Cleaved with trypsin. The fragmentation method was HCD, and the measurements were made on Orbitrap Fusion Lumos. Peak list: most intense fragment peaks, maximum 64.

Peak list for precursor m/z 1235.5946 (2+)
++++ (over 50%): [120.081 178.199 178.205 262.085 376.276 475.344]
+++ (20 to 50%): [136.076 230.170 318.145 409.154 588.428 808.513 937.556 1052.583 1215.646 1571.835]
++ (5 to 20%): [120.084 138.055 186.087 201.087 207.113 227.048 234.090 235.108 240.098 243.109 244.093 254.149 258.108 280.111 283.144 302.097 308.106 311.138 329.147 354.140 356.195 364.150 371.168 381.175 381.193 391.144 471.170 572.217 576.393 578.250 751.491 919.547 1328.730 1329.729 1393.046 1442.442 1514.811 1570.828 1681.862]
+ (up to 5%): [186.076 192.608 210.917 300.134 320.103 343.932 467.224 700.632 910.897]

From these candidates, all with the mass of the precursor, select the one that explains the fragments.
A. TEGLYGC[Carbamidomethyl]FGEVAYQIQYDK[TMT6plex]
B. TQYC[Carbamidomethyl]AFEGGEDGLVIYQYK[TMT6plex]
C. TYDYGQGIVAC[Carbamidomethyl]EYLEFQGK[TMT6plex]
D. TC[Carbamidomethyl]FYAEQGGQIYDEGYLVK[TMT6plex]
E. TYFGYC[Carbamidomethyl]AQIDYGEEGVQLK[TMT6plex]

Choose D, TC[Carbamidomethyl]FYAEQGGQIYDEGYLVK[TMT6plex].

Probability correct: 99%
Fragment annotation: y1 376.28, y2 475.34, y3 588.43, y4 751.49, y5 808.51, y6 937.56, y7 1052.58, y8 1215.65, y9 1328.73, y12 1570.83, b2 262.09, b3 409.15, b4 572.22, y6-18 919.55, y13-17 1681.86, b3-18 391.14, a2 234.09, QG internal 186.09, AE internal 201.09, YA-28 internal 207.11, YA internal 235.11, EQ-18 internal 240.10, QGG internal 243.11, EQ internal 258.11, C[Carbamidomethyl]F-28 internal 280.11, FY-28 internal 283.14, DEG internal 302.10, C[Carbamidomethyl]F internal 308.11, FY internal 311.14, AEQ internal 329.15, GGQI internal 356.20, YAE internal 364.15, QGGQ internal 371.17, C[Carbamidomethyl]FY internal 471.17, immonium F 120.08, immonium Y 136.08, tag ion 230.17, y9 isotope 1329.73